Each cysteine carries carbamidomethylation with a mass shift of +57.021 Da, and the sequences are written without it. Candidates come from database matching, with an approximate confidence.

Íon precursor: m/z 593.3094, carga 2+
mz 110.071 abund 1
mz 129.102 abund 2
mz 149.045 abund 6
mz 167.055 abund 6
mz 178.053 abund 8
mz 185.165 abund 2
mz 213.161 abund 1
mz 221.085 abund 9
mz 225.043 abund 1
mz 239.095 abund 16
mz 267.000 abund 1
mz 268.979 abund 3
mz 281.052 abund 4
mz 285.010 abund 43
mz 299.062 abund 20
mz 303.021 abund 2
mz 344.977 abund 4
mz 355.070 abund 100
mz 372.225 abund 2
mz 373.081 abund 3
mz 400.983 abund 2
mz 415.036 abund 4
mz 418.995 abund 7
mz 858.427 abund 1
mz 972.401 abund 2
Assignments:
  372.225 y3
  858.427 y7
  129.102 y1-H2O
Putative peptide: VDIEQQTPQK, 0.60
Measured neutral mass: 1184.604 Da

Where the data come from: enzyme=trypsin. Measurements were performed with Orbitrap Fusion as the instrument. Multiply charged fragments may be listed at their singly charged m/z, since the data were charge-deconvoluted.